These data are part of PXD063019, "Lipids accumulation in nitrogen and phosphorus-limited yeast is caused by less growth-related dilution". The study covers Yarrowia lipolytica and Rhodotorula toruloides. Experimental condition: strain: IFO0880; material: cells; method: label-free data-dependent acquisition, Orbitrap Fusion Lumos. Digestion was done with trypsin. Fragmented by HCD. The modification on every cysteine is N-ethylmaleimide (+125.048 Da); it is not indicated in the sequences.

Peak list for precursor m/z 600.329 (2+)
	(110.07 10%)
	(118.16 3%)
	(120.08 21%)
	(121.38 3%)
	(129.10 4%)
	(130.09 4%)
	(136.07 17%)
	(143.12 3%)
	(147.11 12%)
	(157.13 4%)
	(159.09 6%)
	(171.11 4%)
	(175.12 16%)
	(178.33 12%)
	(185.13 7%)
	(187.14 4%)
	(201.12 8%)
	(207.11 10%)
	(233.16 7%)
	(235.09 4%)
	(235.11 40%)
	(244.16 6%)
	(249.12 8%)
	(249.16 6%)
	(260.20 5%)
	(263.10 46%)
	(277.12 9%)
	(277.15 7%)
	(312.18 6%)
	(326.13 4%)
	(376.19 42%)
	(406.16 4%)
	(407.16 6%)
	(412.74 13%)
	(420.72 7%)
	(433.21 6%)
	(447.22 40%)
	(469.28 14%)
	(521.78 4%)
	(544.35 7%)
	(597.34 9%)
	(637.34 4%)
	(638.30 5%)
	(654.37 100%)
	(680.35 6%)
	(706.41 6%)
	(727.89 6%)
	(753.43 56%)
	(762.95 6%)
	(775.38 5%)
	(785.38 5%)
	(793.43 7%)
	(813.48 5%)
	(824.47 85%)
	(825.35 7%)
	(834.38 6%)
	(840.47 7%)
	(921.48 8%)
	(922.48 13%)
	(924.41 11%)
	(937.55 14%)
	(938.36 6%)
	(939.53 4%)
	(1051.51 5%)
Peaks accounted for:
175.12,y1 +R
312.18,y2 +H
597.34,y5 +TAI
654.37,y6 +G
753.43,y7 +V
824.47,y8 +A
412.74,y8++
937.55,y9 +I
469.28,y9++
263.10,b2 +DF
376.19,b3 +I
447.22,b4 +A
637.34,y6-NH3
235.11,a2
143.12,int. AV-CO
157.13,int. IA-CO
171.11,int. AV
185.13,int. IA
110.07,H immonium
120.08,F immonium
Hits: {"DFIAVGTAIHR": "high"}
Modifications: none | Molecular formula: C54H86N16O15 | Intensity explained: 65% | Bonds covered: 7 of 10 | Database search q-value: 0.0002